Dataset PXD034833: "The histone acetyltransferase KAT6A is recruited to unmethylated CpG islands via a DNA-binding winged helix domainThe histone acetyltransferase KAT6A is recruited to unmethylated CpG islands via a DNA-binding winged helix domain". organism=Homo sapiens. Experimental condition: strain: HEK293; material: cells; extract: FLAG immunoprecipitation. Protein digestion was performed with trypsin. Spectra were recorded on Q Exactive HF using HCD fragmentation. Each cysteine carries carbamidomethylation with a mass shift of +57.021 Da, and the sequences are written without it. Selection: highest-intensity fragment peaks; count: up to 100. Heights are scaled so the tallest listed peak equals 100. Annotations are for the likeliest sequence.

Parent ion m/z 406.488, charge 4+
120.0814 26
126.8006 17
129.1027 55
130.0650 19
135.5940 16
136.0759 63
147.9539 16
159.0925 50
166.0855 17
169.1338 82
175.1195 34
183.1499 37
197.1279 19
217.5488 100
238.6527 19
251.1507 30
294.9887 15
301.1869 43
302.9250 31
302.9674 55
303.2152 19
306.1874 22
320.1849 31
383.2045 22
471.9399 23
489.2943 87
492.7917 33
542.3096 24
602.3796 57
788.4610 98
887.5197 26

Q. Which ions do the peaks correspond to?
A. 175.1195 y1, 303.2152 y2, 489.2943 y3, 602.3796 y4, 788.4610 y5, 887.5197 y6, 492.7917 y7++, 238.6527 b4++, 320.1849 b5++, 183.1499 a2, 169.1338 PV-CO internal, 197.1279 PV internal, 251.1507 LH internal, 542.3096 LHKY internal, 136.0759 imm. Y, 159.0925 imm. W

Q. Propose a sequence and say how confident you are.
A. PLHKYPVWLWKR
ID confidence: firm
Competing matches: -

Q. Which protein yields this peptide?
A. Large ribosomal subunit protein bL28m (MRPL28, Q13084), residues 2 to 13.

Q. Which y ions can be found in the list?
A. y1, y2, y3, y4, y5, y6 and y7.